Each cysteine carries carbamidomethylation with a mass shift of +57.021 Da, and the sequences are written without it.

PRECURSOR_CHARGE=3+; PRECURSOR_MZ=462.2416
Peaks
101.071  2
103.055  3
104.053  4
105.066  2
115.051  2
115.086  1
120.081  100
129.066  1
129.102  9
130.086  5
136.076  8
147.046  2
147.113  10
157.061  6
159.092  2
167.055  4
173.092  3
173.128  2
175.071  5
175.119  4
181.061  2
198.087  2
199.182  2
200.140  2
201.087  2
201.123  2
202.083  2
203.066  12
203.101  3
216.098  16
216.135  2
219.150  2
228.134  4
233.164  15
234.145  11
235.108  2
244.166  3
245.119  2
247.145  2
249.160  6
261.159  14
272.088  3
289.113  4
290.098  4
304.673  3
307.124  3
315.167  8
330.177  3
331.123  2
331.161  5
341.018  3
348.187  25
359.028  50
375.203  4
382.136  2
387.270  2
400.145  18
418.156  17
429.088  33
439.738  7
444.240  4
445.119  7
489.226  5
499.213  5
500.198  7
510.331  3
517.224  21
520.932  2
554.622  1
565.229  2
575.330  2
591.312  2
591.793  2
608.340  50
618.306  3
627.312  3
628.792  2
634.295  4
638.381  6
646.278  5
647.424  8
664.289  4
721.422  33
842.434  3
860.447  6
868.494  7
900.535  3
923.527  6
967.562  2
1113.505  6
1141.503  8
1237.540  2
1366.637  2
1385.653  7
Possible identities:
1. SDSQVFLFLNSK [99%]
Modified residues: none
Formula: C63H97N15O20
Explained intensity: 64%
Bond coverage: 9 of 11
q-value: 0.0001
Neutral mass: 1383.703 Da
Order not shown by the fragments: S1-D2, F8-L9
Ions assigned:
Q immonium	101.071
F immonium	120.081
y1-H2O+	129.102
y1-NH3+	130.086
y1+	147.113
a2+	175.071
int SQ-H2O	198.087
int QV-CO	200.140
int NS	202.083
b2+	203.066
int SQ	216.098
y2-H2O+	216.135
int VF-CO	219.150
int QV	228.134
int FL-CO	233.164
y2+	234.145
int VF	247.145
int FL	261.159
b3-H2O+	272.088
b3+	290.098
y5++	304.673
int SQV	315.167
y3-H2O+	330.177
int DSQ	331.123
y3-NH3+	331.161
y3+	348.187
int QVF	375.203
b4-H2O+	400.145
b4+	418.156
y4-NH3+	444.240
a5+	489.226
b5-H2O+	499.213
b5-NH3+	500.198
b5+	517.224
y5-NH3+	591.312
y5+	608.340
b6-H2O+	646.278
b6+	664.289
y6+	721.422
y7+	868.494
y8+	967.562

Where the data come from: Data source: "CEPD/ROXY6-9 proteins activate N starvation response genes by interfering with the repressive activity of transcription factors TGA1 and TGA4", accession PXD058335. Biological source: Arabidopsis thaliana. The sample: strain: Col-0; material: root; treatment: biotin 150 µM, 1 h; extract: streptavidin pull-down of biotinylated proteins. Proteins were digested with trypsin. Spectra from Q Exactive HF. Multiply charged fragments may be listed at their singly charged m/z, since the data were charge-deconvoluted.